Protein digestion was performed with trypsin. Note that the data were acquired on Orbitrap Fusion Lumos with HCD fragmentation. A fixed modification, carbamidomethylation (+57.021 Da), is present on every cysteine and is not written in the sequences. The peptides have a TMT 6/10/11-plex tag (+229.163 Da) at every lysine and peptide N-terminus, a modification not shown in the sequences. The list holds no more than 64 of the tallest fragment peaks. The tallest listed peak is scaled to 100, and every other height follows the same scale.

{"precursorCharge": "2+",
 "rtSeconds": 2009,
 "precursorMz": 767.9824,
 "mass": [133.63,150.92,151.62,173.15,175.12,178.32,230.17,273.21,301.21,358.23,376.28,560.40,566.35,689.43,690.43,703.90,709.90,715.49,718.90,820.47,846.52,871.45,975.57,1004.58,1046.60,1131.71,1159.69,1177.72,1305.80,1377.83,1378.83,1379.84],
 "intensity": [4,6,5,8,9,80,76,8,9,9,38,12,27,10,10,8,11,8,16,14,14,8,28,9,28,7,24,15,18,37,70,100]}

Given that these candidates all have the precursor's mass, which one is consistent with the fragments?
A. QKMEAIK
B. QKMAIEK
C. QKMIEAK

Final answer: A, QKMEAIK. Matched b and y fragment ions: 11 for A, 8 for B and 8 for C.

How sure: confident, 99%
Peak annotations:
230.17 whole tag
358.23 b1+
376.28 y1+
560.40 y3+
689.43 y4+
715.49 b2+
820.47 y5+
846.52 b3+
975.57 b4+
1046.60 b5+
1159.69 b6+
1177.72 y6+